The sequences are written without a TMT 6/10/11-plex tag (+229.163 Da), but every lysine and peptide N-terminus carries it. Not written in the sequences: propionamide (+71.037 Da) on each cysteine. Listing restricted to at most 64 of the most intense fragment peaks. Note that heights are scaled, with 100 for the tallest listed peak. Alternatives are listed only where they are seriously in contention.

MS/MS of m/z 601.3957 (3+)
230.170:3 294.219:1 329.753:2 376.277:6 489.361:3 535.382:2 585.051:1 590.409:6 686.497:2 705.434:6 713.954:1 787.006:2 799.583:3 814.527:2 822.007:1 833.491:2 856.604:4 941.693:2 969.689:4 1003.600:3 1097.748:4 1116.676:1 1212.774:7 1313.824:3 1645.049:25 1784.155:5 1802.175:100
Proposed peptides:
1. KVLGLQDTIK (confidence 0.99)
Formula: C74[13C]12H151N16[15N]3O21
Species: Mus musculus
Ion assignments: 376.277 [y1]; 489.361 [y2]; 590.409 [y3]; 705.434 [y4]; 833.491 [y5]; 1003.600 [y7]; 1116.676 [y8]; 294.219 [b1(2+)]; 686.497 [b2]; 799.583 [b3]; 856.604 [b4]; 969.689 [b5]; 1097.748 [b6]; 1212.774 [b7]; 1313.824 [b8]; 713.954 [b9(2+)]; 941.693 [a5]; 1802.175 [prec]; 230.170 [tag ion]

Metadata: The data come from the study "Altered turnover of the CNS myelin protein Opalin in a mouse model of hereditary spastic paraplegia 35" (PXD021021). The sample was taken from Mus musculus. Myelin purified from brain by sucrose gradient; acetone precipitation, DTT reduction, acrylamide alkylation, trypsin digestion, TMTsixplex labelling, OFFGEL fractionation (12 fractions), StageTip desalting; Easy-nLC C18 60 min gradient, Orbitrap Velos HCD top10. Experimental condition: material: brain myelin; mixed conditions: wild type and FA2H knockout at 6, 13 and 17 months. Enzymatic digestion was performed using trypsin. Note that the instrument was LTQ Orbitrap Velos. These are deconvoluted peaks, so an ion of higher charge, the precursor included, can appear at its 1+ m/z.